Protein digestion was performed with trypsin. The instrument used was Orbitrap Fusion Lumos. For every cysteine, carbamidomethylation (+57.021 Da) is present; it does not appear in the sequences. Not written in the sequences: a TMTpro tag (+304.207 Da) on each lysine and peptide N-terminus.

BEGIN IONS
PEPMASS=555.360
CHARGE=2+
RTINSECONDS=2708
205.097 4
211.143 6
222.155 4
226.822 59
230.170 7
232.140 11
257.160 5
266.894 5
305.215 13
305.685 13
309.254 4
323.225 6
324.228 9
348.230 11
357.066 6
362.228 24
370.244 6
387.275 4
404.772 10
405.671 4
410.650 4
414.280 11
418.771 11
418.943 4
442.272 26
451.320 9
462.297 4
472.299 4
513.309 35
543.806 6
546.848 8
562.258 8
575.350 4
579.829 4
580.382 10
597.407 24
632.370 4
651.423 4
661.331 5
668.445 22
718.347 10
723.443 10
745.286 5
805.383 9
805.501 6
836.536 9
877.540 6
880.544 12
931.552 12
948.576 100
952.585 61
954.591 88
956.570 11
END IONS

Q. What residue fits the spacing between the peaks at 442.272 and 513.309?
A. Delta = 71.037; match: alanine (A) (residue mass 71.037).

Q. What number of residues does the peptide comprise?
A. 7 amino acid residues.

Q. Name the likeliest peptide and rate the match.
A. HAPLLVR 85%; else other 15%

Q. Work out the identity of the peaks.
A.
- y(2)-17, 257.160
- whole tag, 305.215
- int PLL, 324.228
- b(4)(2+), 362.228
- y(3)-17, 370.244
- y(3), 387.275
- a(1), 414.280
- b(5)(2+), 418.771
- b(1), 442.272
- b(2), 513.309
- precursor-17(2+), 546.848
- y(5)-17, 580.382
- y(5), 597.407
- y(6)-17, 651.423
- y(6), 668.445
- b(4), 723.443
- b(5), 836.536